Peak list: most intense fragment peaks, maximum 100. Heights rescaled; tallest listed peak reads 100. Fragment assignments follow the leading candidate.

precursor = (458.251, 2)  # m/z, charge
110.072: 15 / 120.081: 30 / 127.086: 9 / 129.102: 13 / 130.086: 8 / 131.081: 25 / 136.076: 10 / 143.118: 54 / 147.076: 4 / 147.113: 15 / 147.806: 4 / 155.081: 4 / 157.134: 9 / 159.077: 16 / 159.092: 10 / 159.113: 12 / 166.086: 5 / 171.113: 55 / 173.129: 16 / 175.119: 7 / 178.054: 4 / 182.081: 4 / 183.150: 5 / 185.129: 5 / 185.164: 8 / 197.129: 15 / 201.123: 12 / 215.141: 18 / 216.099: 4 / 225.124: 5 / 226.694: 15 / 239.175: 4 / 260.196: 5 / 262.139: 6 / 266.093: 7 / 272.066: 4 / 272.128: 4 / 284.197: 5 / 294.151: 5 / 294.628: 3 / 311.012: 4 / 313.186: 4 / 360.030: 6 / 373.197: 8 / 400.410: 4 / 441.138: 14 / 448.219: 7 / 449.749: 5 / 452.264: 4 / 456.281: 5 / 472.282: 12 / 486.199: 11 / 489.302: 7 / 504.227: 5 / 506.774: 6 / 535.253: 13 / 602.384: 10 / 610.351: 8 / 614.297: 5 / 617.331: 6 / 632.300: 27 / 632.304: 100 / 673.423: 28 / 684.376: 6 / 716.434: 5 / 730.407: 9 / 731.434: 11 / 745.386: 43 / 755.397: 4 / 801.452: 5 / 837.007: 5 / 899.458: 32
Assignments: y1 +K at 147.113, y2 +D at 262.139, y3 +W at 448.219, y4 +S at 535.253, y5 +P at 632.304, y6 +L at 745.386, y6^2+ at 373.197, b2 +AV at 171.113, b3 +L at 284.197, y1-H2O at 129.102, y1-NH3 at 130.086, y5-H2O at 614.297, a2 at 143.118, int. PSWD at 486.199, Imm-W at 159.092
Peptide: AVLPSWDK
Estimated confidence: 99%
Formula: C43H66N10O12; Monoisotopic mass: 914.4862 Da; Neutral mass: 914.487 Da; Specificity: one end was not made by the enzyme; Residues the ladder does not order: A1-V2

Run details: The sample was obtained from Homo sapiens. Sample details: material: cell lysate immunoprecipitate; genotype: USP20-Flag overexpression; treatment: anti-Flag (USP20-Flag) pull-down. Proteins were cut into peptides with trypsin. Recorded on Orbitrap Exploris 480. Peaks come from MaxQuant's processed lists, in which most multiply charged fragments are given as 1+.